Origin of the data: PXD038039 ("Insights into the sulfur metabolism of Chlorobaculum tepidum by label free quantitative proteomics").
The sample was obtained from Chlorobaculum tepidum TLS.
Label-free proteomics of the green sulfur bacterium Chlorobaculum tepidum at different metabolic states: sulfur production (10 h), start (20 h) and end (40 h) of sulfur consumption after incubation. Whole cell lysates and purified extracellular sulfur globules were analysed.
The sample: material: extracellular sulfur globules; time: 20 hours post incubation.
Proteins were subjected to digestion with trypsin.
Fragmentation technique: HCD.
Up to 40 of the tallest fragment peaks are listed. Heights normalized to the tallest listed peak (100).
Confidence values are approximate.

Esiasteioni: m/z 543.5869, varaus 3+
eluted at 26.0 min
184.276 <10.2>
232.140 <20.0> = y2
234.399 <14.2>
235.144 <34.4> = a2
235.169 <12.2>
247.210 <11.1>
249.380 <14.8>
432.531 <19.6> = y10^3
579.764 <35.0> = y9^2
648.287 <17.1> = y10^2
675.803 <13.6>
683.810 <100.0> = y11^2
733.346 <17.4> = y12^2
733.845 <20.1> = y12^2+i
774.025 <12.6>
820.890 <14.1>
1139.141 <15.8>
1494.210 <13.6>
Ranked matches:
1) YVAHYREEGYEGR	90%
PTMs: none; Formula: C72H101N21O23; Theoretical neutral mass: 1627.7379 Da; Precursor error: +0.6 ppm; Share of listed intensity explained: 67%; Bonds covered: 5 of 12; Protein: Acetyltransferase, CysE/LacA/LpxA/NodL family (CT1899, Q8KB90); Protein's organism: Chlorobaculum tepidum